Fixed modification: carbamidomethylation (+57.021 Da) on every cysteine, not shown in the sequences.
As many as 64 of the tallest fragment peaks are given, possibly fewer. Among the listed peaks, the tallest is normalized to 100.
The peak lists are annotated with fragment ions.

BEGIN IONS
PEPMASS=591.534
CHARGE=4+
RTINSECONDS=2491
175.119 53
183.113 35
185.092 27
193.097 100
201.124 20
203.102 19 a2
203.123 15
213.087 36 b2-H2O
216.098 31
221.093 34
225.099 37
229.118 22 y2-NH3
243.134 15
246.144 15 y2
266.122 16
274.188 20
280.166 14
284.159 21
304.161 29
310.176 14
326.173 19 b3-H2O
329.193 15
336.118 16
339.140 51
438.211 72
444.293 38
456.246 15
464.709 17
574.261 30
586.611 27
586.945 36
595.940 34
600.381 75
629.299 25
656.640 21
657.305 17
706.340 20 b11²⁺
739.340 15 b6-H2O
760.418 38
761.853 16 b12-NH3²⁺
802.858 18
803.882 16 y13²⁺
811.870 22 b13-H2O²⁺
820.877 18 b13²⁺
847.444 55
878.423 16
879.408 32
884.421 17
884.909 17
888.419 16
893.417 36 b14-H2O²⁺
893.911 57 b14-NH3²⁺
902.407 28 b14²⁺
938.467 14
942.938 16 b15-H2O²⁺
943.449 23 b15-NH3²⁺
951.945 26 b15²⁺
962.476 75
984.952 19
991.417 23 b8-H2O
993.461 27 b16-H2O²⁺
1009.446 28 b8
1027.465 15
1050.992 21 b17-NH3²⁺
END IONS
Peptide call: ETLEFHHDKHHQTYVTNLN (confidence 90%)
Formula: C104H151N31O33 | Calculated mass: 2362.1091 Da | Share of listed intensity explained: 28% | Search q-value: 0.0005 | Protein: Superoxide dismutase (sodB, Q1LR01) | Location: 22-40 | Species: Cupriavidus metallidurans | Termini: one end was not made by the enzyme | Residues whose order the peaks leave open: E1-H6, H7-D8, K9-H11, Q12-T13, T16-N17, L18-N19

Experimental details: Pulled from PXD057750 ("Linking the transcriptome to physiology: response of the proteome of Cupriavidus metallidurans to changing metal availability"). The sample was sourced from Cupriavidus metallidurans CH34. Conditions of this sample: medium: Tris-buffered mineral salt medium with sodium gluconate. The protease used was trypsin. The spectra come from Orbitrap Exploris 480, and fragmentation was by HCD.